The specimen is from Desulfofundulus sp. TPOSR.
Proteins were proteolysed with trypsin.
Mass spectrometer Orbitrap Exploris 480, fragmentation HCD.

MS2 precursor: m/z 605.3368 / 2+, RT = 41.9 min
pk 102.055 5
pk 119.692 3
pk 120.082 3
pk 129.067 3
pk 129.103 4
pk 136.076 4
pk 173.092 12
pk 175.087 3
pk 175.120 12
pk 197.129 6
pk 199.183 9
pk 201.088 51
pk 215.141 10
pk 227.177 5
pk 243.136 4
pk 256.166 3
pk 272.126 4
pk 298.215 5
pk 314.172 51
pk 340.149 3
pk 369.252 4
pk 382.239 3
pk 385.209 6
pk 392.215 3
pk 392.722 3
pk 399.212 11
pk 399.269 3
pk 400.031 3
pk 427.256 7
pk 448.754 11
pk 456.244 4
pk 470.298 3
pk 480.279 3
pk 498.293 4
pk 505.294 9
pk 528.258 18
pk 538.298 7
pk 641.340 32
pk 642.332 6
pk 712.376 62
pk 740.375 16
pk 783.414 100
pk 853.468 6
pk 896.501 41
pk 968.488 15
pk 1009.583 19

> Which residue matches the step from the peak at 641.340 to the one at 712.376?
The separation is 71.036, consistent with alanine (A) at residue mass 71.037.

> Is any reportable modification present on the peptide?
The answer is no.

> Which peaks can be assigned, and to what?
175.120 → y(1) +R
399.212 → y(3) +SH
528.258 → y(4) +E
641.340 → y(5) +I
712.376 → y(6) +A
783.414 → y(7) +A
392.215 → y(7) 2+
896.501 → y(8) +L
448.754 → y(8) 2+
1009.583 → y(9) +L
505.294 → y(9) 2+
201.088 → b(2) +AE
314.172 → b(3) +L
427.256 → b(4) +L
498.293 → b(5) +A
480.279 → b(5)-H2O
173.092 → a(2)
470.298 → a(5)
199.183 → int(LL-CO)
215.141 → int(EL-CO)
227.177 → int(LL)
243.136 → int(EL)
256.166 → int(LAA)
298.215 → int(LLA)
369.252 → int(LLAA)
385.209 → int(AAIE)
102.055 → Imm-E

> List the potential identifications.
AELLAAIESHR, 99%

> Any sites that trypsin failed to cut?
None.

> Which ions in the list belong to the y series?
y1, y3, y4, y5, y6, y7, y8 and y9.